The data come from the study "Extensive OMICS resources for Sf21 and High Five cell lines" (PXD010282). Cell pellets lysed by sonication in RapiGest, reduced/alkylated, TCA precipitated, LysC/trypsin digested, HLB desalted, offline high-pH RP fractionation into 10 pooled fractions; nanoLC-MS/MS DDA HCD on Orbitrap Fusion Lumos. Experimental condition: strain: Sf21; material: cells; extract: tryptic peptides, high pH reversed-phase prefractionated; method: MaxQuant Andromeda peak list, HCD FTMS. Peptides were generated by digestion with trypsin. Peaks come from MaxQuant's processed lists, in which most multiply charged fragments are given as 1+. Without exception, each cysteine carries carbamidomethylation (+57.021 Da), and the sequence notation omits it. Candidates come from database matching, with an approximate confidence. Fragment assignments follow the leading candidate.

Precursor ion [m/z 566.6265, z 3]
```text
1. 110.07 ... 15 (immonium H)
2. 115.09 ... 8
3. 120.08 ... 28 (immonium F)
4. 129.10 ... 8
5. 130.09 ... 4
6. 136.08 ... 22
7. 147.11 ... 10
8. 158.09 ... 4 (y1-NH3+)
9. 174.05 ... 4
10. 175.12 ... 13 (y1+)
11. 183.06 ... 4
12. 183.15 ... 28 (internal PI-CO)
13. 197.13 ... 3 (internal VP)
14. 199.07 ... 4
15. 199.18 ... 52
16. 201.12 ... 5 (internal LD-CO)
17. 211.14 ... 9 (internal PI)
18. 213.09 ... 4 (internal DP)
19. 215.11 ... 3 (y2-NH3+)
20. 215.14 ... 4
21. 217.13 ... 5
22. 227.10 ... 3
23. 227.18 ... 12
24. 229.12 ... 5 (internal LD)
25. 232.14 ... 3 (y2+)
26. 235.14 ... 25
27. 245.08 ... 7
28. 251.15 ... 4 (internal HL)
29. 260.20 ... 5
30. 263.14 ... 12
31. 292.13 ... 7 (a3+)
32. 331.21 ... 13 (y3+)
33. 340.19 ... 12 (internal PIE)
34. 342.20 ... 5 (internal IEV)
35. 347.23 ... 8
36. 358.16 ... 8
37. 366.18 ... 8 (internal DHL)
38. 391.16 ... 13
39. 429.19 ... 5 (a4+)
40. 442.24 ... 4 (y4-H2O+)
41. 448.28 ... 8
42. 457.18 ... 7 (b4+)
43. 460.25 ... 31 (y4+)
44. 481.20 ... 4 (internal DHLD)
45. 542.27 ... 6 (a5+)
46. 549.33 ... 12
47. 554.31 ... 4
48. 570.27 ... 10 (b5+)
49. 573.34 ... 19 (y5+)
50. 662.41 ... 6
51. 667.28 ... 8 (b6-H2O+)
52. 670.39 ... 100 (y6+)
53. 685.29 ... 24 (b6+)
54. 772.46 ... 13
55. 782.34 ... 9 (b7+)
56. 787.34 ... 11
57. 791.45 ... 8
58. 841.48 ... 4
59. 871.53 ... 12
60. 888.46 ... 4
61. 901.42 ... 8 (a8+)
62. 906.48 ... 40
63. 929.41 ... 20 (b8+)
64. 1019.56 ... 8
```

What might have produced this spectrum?
GFDHLDPFVPIEVGR (confident)

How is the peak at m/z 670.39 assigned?
The peak at m/z 670.39 comes from y6+, that is, the last 6 residues (PIEVGR), charge 1+.

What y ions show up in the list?
y1, y2, y3, y4, y5 and y6.

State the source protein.
Small ribosomal subunit protein mS29 (LOC118281813, A0A9R0DKL5, Spodoptera frugiperda), residues 310 to 324; it is shared, with other genes numbering 1.